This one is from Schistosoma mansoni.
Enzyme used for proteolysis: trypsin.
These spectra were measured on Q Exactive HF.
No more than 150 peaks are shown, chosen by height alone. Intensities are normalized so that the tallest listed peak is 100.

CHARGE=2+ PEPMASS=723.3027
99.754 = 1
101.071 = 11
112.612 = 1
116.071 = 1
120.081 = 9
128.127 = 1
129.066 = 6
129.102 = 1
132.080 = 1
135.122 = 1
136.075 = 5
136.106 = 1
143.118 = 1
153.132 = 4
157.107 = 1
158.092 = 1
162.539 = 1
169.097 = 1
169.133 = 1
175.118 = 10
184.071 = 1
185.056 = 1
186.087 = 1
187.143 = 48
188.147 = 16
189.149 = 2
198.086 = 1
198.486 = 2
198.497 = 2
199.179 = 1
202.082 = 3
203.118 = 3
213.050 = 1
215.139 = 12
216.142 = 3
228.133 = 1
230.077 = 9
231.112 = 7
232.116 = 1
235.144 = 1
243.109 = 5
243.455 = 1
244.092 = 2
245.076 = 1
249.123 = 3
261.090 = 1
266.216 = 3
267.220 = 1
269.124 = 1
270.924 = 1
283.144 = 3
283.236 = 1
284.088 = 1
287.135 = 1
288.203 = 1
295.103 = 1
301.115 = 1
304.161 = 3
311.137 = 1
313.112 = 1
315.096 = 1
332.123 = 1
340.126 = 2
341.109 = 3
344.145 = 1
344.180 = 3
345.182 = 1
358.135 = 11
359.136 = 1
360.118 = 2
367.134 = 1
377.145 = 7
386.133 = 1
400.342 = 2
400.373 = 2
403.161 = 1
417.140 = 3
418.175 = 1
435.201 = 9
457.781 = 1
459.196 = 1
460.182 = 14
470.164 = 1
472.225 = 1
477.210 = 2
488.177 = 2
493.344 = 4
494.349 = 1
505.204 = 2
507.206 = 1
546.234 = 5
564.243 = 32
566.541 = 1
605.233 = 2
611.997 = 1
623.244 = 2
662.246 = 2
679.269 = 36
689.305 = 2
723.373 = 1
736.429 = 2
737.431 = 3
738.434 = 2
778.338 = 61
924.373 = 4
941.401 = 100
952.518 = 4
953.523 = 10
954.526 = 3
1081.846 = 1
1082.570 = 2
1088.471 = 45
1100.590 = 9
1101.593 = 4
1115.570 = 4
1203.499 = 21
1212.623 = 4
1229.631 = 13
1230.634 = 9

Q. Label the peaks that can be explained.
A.
- a2, 101.071
- imm. F, 120.081
- b2, 129.066
- imm. Y, 136.075
- y1-H2O, 157.107
- y1-NH3, 158.092
- y1, 175.118
- internal AN, 186.087
- internal ND-CO, 202.082
- internal ND, 230.077
- b3, 243.109
- internal DE, 245.076
- internal EM, 261.090
- internal FY-CO, 283.144
- y2-NH3, 287.135
- internal AND, 301.115
- y2, 304.161
- internal FY, 311.137
- b4-H2O, 340.126
- b4-NH3, 341.109
- internal VDE, 344.145
- b4, 358.135
- b4 iso1, 359.136
- internal NDF, 377.145
- y3-NH3, 418.175
- y3, 435.201
- a5, 477.210
- b5-NH3, 488.177
- b5, 505.204
- internal YVDE, 507.206
- y4-H2O, 546.234
- y4, 564.243
- y5-NH3, 662.246
- y5, 679.269
- y6, 778.338
- y7-NH3, 924.373
- y7, 941.401
- y8, 1088.471
- y9, 1203.499

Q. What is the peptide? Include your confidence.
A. GANDFYVDEMER
How sure: confident

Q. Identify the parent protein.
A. T-complex protein 1 subunit alpha (TCP-1A, Q94757), residues 376 to 387 (other genes whose proteins hold it: 1).

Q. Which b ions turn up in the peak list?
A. b2, b3, b4 and b5.